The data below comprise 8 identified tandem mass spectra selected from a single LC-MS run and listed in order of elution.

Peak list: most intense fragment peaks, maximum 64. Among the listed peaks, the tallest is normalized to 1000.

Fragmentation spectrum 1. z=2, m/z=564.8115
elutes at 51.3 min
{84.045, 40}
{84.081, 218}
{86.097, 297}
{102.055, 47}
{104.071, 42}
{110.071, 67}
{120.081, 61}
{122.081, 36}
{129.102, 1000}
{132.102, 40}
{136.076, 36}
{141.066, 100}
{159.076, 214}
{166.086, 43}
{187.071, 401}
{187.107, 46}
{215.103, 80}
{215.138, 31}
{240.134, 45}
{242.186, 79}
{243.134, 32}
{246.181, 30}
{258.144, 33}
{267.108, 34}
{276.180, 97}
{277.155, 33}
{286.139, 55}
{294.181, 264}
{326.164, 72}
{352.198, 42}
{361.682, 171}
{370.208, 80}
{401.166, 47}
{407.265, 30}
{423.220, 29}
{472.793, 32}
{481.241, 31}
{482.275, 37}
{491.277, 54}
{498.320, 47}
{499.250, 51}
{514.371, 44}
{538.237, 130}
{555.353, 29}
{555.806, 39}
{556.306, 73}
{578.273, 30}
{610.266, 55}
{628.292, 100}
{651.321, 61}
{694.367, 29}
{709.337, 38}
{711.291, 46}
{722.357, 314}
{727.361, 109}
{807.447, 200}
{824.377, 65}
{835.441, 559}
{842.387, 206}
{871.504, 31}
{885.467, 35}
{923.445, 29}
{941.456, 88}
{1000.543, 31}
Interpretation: REHDIAIKF 99%
Mass error: -0.3 ppm
Fragment annotation:
- immonium E-H2O, 84.045
- immonium K-NH3, 84.081
- immonium L/I, 86.097
- immonium E, 102.055
- immonium H, 110.071
- immonium F, 120.081
- y1, 166.086
- y2-NH3, 277.155
- y2, 294.181
- b5 2+, 326.164
- b6 2+, 361.682
- y3, 407.265
- b8 2+, 482.275
- b4, 538.237
- precursor-H2O 2+, 555.806
- b5, 651.321
- a6, 694.367
- b6, 722.357
- a7, 807.447
- b7, 835.441

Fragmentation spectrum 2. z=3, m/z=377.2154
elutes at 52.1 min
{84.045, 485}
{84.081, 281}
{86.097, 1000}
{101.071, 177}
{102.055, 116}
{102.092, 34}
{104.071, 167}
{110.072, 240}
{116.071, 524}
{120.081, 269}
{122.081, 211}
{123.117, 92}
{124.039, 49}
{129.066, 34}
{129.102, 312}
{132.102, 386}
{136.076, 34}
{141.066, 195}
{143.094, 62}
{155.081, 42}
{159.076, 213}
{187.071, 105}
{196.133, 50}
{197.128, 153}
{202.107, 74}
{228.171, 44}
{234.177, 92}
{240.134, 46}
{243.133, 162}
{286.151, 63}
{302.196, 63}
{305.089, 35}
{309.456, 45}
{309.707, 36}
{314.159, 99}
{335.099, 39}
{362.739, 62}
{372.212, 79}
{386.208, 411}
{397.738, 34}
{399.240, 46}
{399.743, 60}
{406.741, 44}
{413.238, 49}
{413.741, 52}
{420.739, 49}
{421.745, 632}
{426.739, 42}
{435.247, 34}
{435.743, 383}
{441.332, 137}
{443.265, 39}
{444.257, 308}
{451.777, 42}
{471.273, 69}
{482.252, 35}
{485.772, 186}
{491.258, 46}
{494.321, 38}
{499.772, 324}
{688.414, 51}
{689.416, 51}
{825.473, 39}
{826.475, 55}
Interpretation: RERELSVQL 98%
Mass error: -0.7 ppm
Fragment annotation:
- immonium E-H2O, 84.045
- immonium L/I, 86.097
- immonium Q, 101.071
- immonium E, 102.055
- y1, 132.102
- y2-NH3, 243.133
- b2, 286.151
- b6 2+, 386.208
- y7-H2O 2+, 413.741
- b7-H2O 2+, 426.739
- b7 2+, 435.743
- b8-NH3 2+, 491.258
- b8 2+, 499.772
- y7-H2O, 826.475

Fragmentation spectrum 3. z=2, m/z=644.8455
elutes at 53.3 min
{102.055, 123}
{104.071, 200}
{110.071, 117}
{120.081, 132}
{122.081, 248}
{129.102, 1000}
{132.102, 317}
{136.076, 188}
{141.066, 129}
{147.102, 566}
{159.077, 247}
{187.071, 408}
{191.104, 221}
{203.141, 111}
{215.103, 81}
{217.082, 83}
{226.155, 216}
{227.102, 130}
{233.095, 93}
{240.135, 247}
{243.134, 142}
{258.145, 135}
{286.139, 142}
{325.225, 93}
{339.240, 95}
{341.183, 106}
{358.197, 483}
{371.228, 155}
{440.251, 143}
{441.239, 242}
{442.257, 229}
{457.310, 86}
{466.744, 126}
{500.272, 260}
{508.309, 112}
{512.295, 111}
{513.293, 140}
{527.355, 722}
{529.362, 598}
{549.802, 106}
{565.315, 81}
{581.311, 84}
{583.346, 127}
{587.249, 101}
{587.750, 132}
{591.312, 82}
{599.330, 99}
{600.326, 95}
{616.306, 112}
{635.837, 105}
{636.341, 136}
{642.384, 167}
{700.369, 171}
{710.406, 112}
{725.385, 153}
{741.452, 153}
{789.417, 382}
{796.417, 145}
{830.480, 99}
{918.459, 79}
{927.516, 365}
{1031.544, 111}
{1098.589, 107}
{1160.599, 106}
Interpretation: KELEPLKEMTA 99%
Mass error: +1.6 ppm
Fragment annotation:
- immonium E, 102.055
- y2, 191.104
- b2-H2O, 240.135
- b2, 258.145
- b3, 371.228
- b4, 500.272
- b9 2+, 549.802
- b10-H2O 2+, 591.312
- b10 2+, 600.326
- precursor-H2O 2+, 635.837
- precursor-NH3 2+, 636.341
- b6, 710.406
- y7, 789.417
- y8, 918.459
- y9, 1031.544
- b9, 1098.589
- y10, 1160.599

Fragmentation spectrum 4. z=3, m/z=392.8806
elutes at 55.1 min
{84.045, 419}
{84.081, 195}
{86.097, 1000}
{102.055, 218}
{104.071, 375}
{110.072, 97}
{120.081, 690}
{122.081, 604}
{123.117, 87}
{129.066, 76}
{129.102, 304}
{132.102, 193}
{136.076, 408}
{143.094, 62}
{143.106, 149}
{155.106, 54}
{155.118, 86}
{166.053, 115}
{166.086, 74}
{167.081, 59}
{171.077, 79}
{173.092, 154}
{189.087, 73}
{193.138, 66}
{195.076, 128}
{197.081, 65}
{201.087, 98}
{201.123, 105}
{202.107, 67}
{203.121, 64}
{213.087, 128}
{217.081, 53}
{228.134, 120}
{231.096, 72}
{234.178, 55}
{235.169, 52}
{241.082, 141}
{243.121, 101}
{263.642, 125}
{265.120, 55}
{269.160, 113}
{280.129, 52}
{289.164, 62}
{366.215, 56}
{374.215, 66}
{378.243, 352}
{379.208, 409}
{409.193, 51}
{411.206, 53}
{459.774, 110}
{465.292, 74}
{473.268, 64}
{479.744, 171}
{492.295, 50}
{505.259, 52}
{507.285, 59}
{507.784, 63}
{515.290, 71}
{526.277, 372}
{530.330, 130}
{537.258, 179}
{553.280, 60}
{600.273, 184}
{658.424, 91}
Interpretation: EEYPKLREL 99%
Mass error: +1.1 ppm
Fragment annotation:
- immonium E-H2O, 84.045
- immonium K-NH3, 84.081
- immonium L/I, 86.097
- a1, 102.055
- y1, 132.102
- immonium Y, 136.076
- a2, 231.096
- b2-H2O, 241.082
- y6 2+, 378.243
- y7 2+, 459.774
- y8-H2O 2+, 515.290
- y4, 530.330
- y5, 658.424

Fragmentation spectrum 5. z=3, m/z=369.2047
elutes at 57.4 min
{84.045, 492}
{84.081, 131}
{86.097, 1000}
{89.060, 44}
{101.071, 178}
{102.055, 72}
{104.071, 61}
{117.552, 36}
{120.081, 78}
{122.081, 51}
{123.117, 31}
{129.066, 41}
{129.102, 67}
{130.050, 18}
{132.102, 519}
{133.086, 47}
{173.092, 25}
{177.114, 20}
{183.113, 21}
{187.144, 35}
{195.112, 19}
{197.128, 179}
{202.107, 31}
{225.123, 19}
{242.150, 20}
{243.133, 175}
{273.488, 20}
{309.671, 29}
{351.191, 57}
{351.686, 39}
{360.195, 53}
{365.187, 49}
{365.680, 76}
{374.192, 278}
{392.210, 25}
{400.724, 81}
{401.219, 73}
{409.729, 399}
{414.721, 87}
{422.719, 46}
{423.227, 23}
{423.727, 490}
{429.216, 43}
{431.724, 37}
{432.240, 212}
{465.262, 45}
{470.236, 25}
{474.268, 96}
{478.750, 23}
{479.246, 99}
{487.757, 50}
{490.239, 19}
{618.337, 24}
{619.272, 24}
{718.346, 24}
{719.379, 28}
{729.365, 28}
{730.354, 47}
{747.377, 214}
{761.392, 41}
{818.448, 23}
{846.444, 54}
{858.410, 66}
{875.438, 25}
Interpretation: KERGFEVQL 95%
Mass error: -0.4 ppm
Fragment annotation:
- immonium E-H2O, 84.045
- immonium K-NH3, 84.081
- immonium L/I, 86.097
- immonium Q, 101.071
- immonium E, 102.055
- immonium F, 120.081
- y1, 132.102
- y2-H2O, 242.150
- y2-NH3, 243.133
- b5 2+, 309.671
- b6-H2O 2+, 365.187
- b6-NH3 2+, 365.680
- b6 2+, 374.192
- b7-H2O 2+, 414.721
- b7 2+, 423.727
- b8-H2O 2+, 478.750
- b8-NH3 2+, 479.246
- b8 2+, 487.757
- int(ERGF), 490.239
- b5, 618.337
- a6, 719.379
- b6-H2O, 729.365
- b6-NH3, 730.354
- b6, 747.377
- a7, 818.448
- b7, 846.444

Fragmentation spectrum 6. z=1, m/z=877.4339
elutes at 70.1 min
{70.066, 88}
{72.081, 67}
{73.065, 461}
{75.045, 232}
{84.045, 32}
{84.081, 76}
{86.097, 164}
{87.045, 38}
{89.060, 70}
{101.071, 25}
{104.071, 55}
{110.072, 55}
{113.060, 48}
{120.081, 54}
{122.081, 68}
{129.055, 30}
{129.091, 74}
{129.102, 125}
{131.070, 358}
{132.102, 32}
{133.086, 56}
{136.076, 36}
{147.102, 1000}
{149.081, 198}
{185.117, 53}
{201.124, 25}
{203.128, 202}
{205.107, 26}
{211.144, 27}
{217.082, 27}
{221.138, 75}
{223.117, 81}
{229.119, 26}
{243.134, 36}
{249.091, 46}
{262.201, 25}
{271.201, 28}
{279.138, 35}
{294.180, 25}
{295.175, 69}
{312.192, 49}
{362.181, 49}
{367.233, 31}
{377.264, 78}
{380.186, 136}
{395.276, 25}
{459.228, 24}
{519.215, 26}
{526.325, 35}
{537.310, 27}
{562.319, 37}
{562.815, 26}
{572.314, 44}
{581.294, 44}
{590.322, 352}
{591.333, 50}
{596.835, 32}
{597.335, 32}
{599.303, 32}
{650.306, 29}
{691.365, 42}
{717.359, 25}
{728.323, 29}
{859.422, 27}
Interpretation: GETPLTM[Oxidation]L 99%
Mass error: +0.4 ppm
Fragment annotation:
- immonium P, 70.066
- immonium E-H2O, 84.045
- immonium L/I, 86.097
- y1, 132.102
- y2, 279.138
- y3, 380.186
- y5-CH4SO, 526.325
- y5-H2O, 572.314
- b6-H2O, 581.294
- y5, 590.322
- b6, 599.303
- y6, 691.365
- b7-H2O, 728.323
- precursor-H2O, 859.422

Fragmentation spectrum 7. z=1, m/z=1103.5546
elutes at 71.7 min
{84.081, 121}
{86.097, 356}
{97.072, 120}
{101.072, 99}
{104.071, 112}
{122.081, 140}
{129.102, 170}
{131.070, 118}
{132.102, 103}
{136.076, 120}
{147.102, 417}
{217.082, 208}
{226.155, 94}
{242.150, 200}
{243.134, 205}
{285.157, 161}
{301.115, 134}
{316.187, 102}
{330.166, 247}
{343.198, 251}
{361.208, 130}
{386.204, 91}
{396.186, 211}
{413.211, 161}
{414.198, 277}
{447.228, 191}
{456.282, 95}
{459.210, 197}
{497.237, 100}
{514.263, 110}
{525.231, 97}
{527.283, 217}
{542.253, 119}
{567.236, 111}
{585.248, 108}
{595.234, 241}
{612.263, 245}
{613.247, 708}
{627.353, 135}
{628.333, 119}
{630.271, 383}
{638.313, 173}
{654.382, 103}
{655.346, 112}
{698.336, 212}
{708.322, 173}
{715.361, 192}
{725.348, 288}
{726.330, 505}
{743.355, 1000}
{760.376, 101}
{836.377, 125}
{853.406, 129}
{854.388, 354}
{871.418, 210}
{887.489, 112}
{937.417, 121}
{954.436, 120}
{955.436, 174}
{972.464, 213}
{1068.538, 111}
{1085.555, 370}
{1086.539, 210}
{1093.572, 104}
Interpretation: SELEGNLQTL 99%
Mass error: -3.0 ppm
Fragment annotation:
- immonium L/I, 86.097
- immonium Q, 101.072
- y1, 132.102
- b2, 217.082
- int(LQ), 242.150
- int(EL), 243.134
- int(GNL), 285.157
- int(EGN), 301.115
- b3, 330.166
- y3-H2O, 343.198
- y3, 361.208
- int(GNLQ), 413.211
- int(LEGN), 414.198
- y4-H2O, 456.282
- b4, 459.210
- b6-H2O, 612.263
- b6-NH3, 613.247
- y6-H2O, 627.353
- y6-NH3, 628.333
- b6, 630.271
- a7, 715.361
- b7-H2O, 725.348
- b7-NH3, 726.330
- b7, 743.355
- b8-H2O, 853.406
- b8-NH3, 854.388
- b8, 871.418
- y8, 887.489
- b9-NH3, 955.436
- b9, 972.464
- precursor-H2O, 1085.555
- precursor-NH3, 1086.539

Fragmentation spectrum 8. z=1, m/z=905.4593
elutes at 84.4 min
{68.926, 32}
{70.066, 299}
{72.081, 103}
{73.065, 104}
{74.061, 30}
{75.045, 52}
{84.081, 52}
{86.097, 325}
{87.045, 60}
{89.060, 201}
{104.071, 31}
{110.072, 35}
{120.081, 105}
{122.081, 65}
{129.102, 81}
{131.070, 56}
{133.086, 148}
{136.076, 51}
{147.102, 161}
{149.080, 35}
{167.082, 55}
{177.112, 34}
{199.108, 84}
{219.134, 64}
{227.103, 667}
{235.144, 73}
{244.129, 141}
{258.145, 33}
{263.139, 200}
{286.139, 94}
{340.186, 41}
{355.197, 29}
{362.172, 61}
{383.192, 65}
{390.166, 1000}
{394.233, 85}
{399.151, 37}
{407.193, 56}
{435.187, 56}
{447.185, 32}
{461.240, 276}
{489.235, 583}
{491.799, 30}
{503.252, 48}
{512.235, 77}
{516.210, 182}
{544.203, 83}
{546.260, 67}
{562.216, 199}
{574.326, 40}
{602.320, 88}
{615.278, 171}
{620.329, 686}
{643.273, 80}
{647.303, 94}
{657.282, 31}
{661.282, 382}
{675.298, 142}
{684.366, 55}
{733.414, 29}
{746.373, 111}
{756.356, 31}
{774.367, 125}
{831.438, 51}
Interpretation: GDIPEYVL 99%
Mass error: -2.4 ppm
Fragment annotation:
- immonium P, 70.066
- immonium V, 72.081
- immonium L/I, 86.097
- immonium Y, 136.076
- a3, 258.145
- b3, 286.139
- int(IPE), 340.186
- a4, 355.197
- b4, 383.192
- int(PEY), 390.166
- y3, 394.233
- int(PEYV), 489.235
- int(IPEY), 503.252
- b5, 512.235
- y5-H2O, 602.320
- y5, 620.329
- a6, 647.303
- b6-H2O, 657.282
- b6, 675.298
- y6, 733.414
- a7, 746.373
- b7-H2O, 756.356
- b7, 774.367

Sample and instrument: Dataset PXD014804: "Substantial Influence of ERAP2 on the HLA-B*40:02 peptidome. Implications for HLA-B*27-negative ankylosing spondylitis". The sample was taken from Homo sapiens. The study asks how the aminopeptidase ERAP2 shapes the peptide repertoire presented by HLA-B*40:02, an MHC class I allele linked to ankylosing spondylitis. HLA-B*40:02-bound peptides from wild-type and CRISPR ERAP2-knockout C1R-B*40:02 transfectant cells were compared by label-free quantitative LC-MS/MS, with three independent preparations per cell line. Experimental condition: strain: HMy2.C1R transfected with HLA-B*40:02; material: B lymphoblastoid cells; extract: HLA class I-bound peptides (W6/32 immunoaffinity, acid elution). Enzyme: none (no digestion step). The instrument in this experiment was Q Exactive; ions were fragmented by HCD.